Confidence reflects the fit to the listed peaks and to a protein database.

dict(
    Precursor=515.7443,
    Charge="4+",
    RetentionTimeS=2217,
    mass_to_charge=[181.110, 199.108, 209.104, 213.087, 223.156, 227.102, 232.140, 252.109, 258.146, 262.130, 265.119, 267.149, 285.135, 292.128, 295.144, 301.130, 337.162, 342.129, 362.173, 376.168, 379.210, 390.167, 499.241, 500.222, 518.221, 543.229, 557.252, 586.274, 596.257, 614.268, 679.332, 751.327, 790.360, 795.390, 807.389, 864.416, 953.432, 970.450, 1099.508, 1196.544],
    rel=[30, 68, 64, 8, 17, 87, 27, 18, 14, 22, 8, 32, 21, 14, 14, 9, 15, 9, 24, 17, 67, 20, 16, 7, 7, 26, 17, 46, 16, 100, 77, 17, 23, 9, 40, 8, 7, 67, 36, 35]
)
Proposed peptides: {"HAAGYGGHLPEYQYHFGR": "99%"}
Mods: none; Elemental formula: C95H126N28O25; Cleavages seen: 13 of 17; Protein match: Uncharacterized protein (LMXM_25_0600, E9AXD7); Location: 352-369; Observed mass: 2058.948 Da; Order not shown by the fragments: H1-A2, A3-G4, Y14-H15, G17-R18
Marked peaks: 232.140 is y2; 379.210 is y3; 679.332 is y5; 807.389 is y6; 970.450 is y7; 1099.508 is y8; 1196.544 is y9; 209.104 is b2; 337.162 is b4; 500.222 is b5; 557.252 is b6; 614.268 is b7; 751.327 is b8; 376.168 is b8²⁺; 864.416 is b9; 499.241 is y4-NH3; 790.360 is y6-NH3; 953.432 is y7-NH3; 262.130 is b3-H2O; 596.257 is b7-H2O; 181.110 is a2; 586.274 is a7; 199.108 is int. PE-CO; 227.102 is int. PE; 252.109 is int. GGH; 285.135 is int. HF; 292.128 is int. YQ; 301.130 is int. YH; 390.167 is int. PEY

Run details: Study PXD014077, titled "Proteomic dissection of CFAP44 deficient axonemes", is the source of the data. The sample was sourced from Leishmania mexicana MHOM/GT/2001/U1103. Sample details: strain: MHOM/GT/2001/U1103 Cas9 T7; material: flagellar skeletons (axonemes) of promastigotes; genotype: parental (Cas9 T7); extract: detergent- and salt-insoluble flagellar skeleton fraction. Cleaved with trypsin. The measurements used Q Exactive as the mass spectrometer and HCD for fragmentation.